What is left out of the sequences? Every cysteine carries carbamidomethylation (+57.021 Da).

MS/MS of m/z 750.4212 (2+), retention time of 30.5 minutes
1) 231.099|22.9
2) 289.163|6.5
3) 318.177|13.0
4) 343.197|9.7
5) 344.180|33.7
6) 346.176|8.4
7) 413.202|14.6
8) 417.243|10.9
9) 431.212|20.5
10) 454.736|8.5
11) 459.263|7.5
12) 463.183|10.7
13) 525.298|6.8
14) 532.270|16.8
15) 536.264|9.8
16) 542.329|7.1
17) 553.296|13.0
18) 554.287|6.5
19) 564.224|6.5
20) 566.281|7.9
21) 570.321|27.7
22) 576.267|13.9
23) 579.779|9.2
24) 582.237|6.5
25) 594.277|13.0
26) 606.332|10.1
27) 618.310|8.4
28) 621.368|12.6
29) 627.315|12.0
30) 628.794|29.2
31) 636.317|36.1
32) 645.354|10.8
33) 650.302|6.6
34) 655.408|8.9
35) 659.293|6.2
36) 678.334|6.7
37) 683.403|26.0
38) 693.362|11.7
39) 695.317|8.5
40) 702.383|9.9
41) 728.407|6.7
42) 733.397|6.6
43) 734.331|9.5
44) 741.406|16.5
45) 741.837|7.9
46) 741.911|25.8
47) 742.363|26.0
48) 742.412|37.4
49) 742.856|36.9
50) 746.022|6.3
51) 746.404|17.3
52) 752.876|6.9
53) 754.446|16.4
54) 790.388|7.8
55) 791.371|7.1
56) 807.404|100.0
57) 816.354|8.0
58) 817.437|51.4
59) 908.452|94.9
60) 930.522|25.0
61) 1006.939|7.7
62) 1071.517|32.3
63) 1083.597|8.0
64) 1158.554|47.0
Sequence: KVDNIIATIDVNGK (very high, 99%)
Error: -5.1 ppm
Cleavages seen: 8 of 13
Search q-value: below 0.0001
Source protein: Transketolase (tkt_1, A0AAC9D083)
Protein positions: 169-182
Measured neutral mass: 1498.828 Da
Stretches of unproven order: K1-D3, N4-I5, N12-K14
Matched peaks:
| m/z | ion |
|---|---|
| 318.177 | y3 |
| 343.197 | b3 |
| 417.243 | y4 |
| 532.270 | y5 |
| 542.329 | a5 |
| 553.296 | b5-17 |
| 570.321 | b5 |
| 645.354 | y6 |
| 655.408 | a6 |
| 683.403 | b6 |
| 741.911 | precursor-17^2 |
| 742.412 | precursor-17^2+i |
| 746.404 | y7 |
| 754.446 | b7 |
| 817.437 | y8 |
| 930.522 | y9 |
| 1083.597 | b10 |

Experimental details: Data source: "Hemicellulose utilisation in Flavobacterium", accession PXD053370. The sample was obtained from Flavobacterium sp. F52. Conditions of this sample: material: whole cells; medium: minimal A medium with glucose. Proteolysis was carried out with trypsin. Mass spectrometer: Orbitrap Fusion.